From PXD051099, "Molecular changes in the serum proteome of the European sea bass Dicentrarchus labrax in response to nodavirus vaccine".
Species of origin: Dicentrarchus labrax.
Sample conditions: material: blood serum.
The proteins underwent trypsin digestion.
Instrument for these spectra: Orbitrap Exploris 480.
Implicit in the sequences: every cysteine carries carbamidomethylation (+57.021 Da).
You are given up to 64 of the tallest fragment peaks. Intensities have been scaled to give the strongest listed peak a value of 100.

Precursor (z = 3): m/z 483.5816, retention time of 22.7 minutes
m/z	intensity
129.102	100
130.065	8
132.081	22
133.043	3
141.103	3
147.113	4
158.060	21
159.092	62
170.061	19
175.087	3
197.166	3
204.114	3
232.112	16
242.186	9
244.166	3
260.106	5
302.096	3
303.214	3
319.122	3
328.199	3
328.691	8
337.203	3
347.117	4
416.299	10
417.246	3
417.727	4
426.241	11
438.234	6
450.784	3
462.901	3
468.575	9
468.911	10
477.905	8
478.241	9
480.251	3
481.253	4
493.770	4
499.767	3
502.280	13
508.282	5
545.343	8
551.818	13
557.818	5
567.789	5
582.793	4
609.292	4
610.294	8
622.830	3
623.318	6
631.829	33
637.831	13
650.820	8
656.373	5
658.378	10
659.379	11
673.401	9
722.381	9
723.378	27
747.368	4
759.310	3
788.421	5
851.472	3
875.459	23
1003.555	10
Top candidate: WCVKSDQELRK (high, 99%)
Modified residues: only the fixed ones; Chemical formula: C62H101N19O19S; Precursor mass error: -0.8 ppm; Bonds covered: 10 of 10; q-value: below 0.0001; Order not shown by the fragments: none
Peaks accounted for:
129.102	100	y1-H2O
130.065	8	none
132.081	22	none
133.043	3	C(cam) immonium
141.103	3	none
147.113	4	y1
158.060	21	none
159.092	62	W immonium
170.061	19	none
175.087	3	none
197.166	3	none
204.114	3	none
232.112	16	none
242.186	9	none
244.166	3	none
260.106	5	none
302.096	3	none
303.214	3	y2
319.122	3	a2
328.199	3	y5-H2O²⁺
328.691	8	y5-NH3²⁺
337.203	3	y5²⁺
347.117	4	b2
416.299	10	y3
417.246	3	none
417.727	4	none
426.241	11	none
438.234	6	y7²⁺
450.784	3	none
462.901	3	none
468.575	9	none
468.911	10	none
477.905	8	parent-NH3³⁺
478.241	9	parent-NH3³⁺ iso1
480.251	3	none
481.253	4	none
493.770	4	y8-NH3²⁺
499.767	3	none
502.280	13	y8²⁺
508.282	5	none
545.343	8	y4
551.818	13	y9²⁺
557.818	5	none
567.789	5	none
582.793	4	none
609.292	4	none
610.294	8	none
622.830	3	y10-H2O²⁺
623.318	6	y10-NH3²⁺
631.829	33	y10²⁺
637.831	13	none
650.820	8	none
656.373	5	y5-NH3
658.378	10	none
659.379	11	none
673.401	9	y5
722.381	9	none
723.378	27	none
747.368	4	none
759.310	3	b6-NH3
788.421	5	y6
851.472	3	none
875.459	23	y7
1003.555	10	y8